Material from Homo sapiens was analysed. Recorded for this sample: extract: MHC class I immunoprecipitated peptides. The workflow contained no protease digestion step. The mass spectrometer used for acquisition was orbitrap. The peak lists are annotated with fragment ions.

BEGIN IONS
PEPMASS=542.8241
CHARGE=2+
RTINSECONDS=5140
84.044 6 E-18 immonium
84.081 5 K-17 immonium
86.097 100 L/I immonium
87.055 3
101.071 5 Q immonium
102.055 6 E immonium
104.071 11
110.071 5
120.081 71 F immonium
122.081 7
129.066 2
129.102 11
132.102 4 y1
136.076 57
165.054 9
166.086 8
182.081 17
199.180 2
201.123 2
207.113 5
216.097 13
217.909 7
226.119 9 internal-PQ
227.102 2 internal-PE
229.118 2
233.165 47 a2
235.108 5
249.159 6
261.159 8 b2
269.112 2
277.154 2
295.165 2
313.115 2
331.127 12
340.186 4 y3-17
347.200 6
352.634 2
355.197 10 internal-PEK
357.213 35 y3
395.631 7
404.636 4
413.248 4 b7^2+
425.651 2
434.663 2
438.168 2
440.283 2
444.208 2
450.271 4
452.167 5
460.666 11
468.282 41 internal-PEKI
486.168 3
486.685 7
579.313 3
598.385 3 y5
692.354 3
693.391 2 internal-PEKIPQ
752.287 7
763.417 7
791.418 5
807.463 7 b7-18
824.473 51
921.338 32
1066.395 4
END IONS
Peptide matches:
  IFPEKIPQL [good]
Modified residues: none
Elemental formula: C53H85N11O13
Calculated mass: 1083.6328 Da
Intensity explained: 50%
Bond coverage: 5 of 8
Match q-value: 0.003
Measured neutral mass: 1083.634 Da